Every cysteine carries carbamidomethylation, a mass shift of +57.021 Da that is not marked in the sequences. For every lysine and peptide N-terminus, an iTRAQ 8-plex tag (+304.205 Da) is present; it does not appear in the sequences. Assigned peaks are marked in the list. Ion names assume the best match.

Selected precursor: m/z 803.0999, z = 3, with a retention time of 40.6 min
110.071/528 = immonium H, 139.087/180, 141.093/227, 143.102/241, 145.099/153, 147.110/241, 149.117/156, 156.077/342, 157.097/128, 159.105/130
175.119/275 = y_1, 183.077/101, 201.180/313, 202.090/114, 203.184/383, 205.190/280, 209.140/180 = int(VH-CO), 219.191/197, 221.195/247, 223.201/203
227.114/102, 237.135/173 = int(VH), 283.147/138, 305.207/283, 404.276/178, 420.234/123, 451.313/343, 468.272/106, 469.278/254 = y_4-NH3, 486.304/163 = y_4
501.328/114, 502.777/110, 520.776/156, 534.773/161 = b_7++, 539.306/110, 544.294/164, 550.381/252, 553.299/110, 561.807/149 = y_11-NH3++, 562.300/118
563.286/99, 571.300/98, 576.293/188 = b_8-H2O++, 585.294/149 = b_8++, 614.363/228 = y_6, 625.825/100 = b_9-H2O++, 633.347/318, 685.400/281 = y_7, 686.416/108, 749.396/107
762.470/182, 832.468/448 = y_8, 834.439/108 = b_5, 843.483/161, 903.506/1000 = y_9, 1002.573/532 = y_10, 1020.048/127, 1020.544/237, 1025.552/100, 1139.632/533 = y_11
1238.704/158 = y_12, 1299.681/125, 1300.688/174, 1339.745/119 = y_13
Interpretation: PVM[+15.9949]EGPHTVHVAFAGAPITR (very likely, 95%)
Theoretical neutral mass: 2406.2785 Da; Mass error: -0.3 ppm; Explained intensity: 42%; Backbone bonds with an ion: 11 of 19; Stretches of unproven order: P1-G5, P6-H7, G15-A16, P17-T19

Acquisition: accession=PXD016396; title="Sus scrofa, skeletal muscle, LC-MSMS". The origin of the sample is Sus scrofa domesticus. Conditions of this sample: run type: fraction series; strain: Duroc x Landrace x Large White crossbred; material: longissimus dorsi skeletal muscle; multiplexed diets: control (1.31% lysine), lysine deficiency (0.83% lysine), lysine rescue, pooled reference; fraction: 8. Protease: trypsin. The instrument was Orbitrap Fusion, and the fragmentation method was HCD.